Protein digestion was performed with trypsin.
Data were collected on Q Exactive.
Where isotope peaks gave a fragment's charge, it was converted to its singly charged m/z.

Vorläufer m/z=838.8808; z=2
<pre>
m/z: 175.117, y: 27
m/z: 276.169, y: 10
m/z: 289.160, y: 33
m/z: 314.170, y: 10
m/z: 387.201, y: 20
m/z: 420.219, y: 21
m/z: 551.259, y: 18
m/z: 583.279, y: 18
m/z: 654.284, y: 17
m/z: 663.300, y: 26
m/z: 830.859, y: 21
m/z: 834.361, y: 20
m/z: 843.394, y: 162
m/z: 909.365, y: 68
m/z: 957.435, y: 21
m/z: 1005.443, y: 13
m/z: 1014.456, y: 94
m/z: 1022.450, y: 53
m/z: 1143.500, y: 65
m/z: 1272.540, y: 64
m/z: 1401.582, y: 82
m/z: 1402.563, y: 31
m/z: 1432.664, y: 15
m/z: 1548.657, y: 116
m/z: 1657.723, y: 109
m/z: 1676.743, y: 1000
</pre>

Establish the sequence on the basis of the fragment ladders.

The uncharged mass of the precursor at m/z 838.8808 (2+) is 1675.747 Da.

With water plus a proton (19.018) as the starting point, the y ladder from the C-terminus reads:
y1 175.117: +156.099 = R
y? 420.219: +245.102 = a gap that could be M + N
y? 583.279: +163.060 = Y
y? 843.394: +260.115 = a gap that could be L/I + M(+15.99), or P + Y
y? 957.435: +114.041 = N
y? 1014.456: +57.021 = G
y? 1143.500: +129.044 = E
y? 1272.540: +129.040 = E
y? 1401.582: +129.042 = E
y? 1548.657: +147.075 = F
Interval from the last y ion to the full peptide (MH+): 128.10 = K

Starting from a proton (1.007), the b series reads from the N-terminus:
b2 276.169: +275.162 = a gap that could be F + K
b? 663.300: +387.131 = residues left unassigned
b? 834.361: +171.061 = a gap that could be G + N

These steps get as far as KFEEEGN{260.115}Y{245.102}R, leaving the gaps open.

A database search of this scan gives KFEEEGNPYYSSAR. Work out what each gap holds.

Gap 260.115 -> PY (260.116)
Gap 245.102 -> SSA (245.101)
The peptide's calculated mass is 1675.748 Da.

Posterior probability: 0.99
Fragment assignments: 175.117 [y1] | 420.219 [y4] | 583.279 [y5] | 843.394 [y7] | 957.435 [y8] | 1014.456 [y9] | 1143.500 [y10] | 1272.540 [y11] | 1401.582 [y12] | 1548.657 [y13] | 276.169 [b2] | 663.300 [b5] | 834.361 [b7] | 387.201 [b3-H2O] | 1676.743 [precursor]